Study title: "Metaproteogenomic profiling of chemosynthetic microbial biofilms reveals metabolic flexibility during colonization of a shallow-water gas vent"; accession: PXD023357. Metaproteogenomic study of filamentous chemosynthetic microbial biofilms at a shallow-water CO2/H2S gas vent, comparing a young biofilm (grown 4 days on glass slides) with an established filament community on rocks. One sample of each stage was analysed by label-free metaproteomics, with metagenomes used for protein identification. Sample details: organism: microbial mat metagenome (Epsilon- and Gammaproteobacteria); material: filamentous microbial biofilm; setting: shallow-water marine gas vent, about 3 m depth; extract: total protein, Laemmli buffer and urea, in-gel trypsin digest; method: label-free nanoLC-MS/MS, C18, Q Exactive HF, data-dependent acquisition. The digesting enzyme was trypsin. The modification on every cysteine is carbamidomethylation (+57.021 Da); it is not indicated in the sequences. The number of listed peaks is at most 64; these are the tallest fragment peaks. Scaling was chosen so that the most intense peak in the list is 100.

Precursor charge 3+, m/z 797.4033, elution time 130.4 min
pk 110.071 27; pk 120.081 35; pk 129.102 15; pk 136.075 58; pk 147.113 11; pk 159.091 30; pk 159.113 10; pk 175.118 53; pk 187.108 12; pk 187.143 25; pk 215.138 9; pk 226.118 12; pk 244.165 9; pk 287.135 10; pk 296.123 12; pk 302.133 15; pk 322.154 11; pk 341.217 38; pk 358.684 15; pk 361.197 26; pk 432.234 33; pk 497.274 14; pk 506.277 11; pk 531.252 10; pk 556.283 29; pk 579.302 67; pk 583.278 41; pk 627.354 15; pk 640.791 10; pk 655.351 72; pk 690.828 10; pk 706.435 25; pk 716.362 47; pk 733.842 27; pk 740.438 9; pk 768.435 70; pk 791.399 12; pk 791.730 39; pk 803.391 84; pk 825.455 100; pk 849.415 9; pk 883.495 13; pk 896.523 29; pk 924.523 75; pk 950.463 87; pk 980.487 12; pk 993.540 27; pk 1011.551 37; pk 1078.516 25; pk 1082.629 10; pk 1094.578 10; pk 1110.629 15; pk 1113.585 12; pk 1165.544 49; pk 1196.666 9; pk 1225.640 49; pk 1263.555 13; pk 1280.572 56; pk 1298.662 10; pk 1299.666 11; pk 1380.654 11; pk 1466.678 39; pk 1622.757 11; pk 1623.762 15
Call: ERGVNVIGVSVDSQFSHFAWR (0.99)
Modifications: none
Precursor mass error: -1.9 ppm
Matched intensity: 81%
Precursor neutral mass: 2389.188 Da
Residues the ladder does not order: E1-N5
Fragment annotation: b8 at 825.455 | y7 at 950.463 | y6 at 803.391 | b9 at 924.523 | b6 at 655.351 | b7 at 768.435 | y4 at 579.302 | y10 at 1280.572 | y1 at 175.118 | y9 at 1165.544 | b12 at 1225.640 | y5 at 716.362 | y9^2 at 583.278 | y12 at 1466.678 | parent-NH3^3 at 791.730 | b10 at 1011.551 | Imm-F at 120.081 | y3 at 432.234 | Imm-W at 159.091 | b5 at 556.283 | a9 at 896.523 | Imm-H at 110.071 | y12^2 at 733.842 | b10-H2O at 993.540 | y2 at 361.197 | y8 at 1078.516 | y14 13C at 1623.762 | a6 at 627.354 | int(SVD) at 302.133 | y5^2 at 358.684 | b11 at 1110.629 | b10-H2O^2 at 497.274 | y10-NH3 at 1263.555 | parent-H2O^3 at 791.399 | int(VS) at 187.108 | b10^2 at 506.277 | y14 at 1622.757 | int(VS-CO) at 159.113 | a11 at 1082.629 | y10^2 at 640.791 | y8-NH3^2 at 531.252 | a7 at 740.438